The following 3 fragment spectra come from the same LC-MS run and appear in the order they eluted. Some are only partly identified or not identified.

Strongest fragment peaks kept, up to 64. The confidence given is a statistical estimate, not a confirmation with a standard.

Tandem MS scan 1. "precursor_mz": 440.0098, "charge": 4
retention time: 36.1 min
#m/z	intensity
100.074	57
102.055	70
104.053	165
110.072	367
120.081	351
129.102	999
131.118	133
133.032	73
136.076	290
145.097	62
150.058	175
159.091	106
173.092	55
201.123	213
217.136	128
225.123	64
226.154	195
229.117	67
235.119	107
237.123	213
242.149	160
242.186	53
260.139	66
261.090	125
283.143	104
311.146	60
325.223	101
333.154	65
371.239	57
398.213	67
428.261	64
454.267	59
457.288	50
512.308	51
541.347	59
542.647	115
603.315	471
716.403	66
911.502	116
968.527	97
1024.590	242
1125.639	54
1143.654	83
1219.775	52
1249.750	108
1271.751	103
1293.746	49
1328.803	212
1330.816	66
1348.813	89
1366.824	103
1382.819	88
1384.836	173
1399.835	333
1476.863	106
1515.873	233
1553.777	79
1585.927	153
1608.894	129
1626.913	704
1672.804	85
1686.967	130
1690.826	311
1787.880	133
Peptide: IQMLKNGKKIPKVEM - 0.99
Calculated monoisotopic mass: 1756.0103 Da; Error: -0.1 ppm; Intensity explained: 34%; Bonds covered: 7 of 14; Neutral mass: 1756.010 Da
Fragment matches: 102.055 = immonium E | 104.053 = immonium M | 150.058 = y1 | 225.123 = b2-NH3 | 242.149 = b2 | 261.090 = y2-H2O | 325.223 = internal PKV | 428.261 = internal KNGK | 454.267 = internal PKVE | 512.308 = b9-H2O^2+ | 603.315 = y5 | 716.403 = y6 | 1024.590 = b9-NH3 | 1125.639 = y10-H2O | 1143.654 = y10 | 1271.751 = y11 | 1366.824 = y12-H2O | 1384.836 = y12 | 1515.873 = y13 | 1626.913 = y14-NH3

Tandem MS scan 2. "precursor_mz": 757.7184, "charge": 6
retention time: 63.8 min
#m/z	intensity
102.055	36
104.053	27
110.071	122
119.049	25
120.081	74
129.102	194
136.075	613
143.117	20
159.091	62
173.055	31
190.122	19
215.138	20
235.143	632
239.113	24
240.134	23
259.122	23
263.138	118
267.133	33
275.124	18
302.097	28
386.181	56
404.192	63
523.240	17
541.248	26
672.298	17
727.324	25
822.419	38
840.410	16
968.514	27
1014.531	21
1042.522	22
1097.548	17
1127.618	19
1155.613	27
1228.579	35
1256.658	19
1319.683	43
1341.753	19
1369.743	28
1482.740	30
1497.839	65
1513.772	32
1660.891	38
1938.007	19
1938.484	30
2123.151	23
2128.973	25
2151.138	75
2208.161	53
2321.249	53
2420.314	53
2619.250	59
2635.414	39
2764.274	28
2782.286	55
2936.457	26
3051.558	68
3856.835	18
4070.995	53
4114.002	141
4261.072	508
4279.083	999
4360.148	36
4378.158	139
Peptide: not identified
Neutral mass: 4540.267 Da

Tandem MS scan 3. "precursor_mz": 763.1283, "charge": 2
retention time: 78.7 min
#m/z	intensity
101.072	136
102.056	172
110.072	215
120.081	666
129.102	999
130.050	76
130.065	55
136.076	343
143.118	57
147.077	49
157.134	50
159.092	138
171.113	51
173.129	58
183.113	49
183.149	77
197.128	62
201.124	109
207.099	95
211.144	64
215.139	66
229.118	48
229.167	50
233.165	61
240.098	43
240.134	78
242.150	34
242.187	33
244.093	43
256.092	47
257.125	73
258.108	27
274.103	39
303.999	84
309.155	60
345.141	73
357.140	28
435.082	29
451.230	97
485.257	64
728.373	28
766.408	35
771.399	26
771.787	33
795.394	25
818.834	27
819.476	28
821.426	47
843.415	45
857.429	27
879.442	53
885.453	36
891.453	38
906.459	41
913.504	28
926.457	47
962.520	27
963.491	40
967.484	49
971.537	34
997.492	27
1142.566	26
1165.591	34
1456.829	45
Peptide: none found
Neutral mass: 1524.242 Da

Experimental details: Species of origin: Mus musculus. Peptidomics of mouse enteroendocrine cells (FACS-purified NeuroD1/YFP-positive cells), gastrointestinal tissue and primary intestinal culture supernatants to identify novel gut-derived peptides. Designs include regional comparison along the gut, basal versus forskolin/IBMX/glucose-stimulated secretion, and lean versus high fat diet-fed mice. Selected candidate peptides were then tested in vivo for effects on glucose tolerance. The peptides were not produced by a protease digestion step. Measurements were performed with Q Exactive as the instrument.